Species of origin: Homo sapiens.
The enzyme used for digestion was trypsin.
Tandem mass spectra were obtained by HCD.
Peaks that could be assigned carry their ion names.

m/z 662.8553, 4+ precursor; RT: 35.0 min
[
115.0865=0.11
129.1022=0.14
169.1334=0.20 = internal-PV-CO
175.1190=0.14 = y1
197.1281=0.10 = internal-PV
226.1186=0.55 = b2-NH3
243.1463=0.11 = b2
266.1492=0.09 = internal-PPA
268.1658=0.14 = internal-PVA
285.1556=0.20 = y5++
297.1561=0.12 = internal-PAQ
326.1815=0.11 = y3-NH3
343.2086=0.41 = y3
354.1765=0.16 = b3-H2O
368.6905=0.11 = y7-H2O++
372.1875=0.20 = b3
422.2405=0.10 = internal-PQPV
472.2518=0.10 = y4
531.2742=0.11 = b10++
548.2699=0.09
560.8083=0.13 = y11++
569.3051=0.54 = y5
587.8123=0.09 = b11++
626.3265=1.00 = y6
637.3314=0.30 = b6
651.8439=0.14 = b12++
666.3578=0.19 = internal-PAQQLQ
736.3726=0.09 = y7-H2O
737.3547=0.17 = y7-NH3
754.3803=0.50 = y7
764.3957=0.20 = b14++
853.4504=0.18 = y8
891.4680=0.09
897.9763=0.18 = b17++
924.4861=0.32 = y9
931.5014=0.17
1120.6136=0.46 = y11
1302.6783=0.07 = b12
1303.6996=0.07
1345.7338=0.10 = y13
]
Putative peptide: NKEPPAPAQQLQPQPVAVQGPEPAR picked at isotope +1 90%
Formula: C116H187N35O36
Calculated monoisotopic mass: 2646.3878 Da
Explained intensity: 92%
Observed mass: 2647.392 Da (M+1 peak)
Order taken from the database: N1-K2, P4-A6, P7-Q10, P13-Q14, P15-V16, P23-A24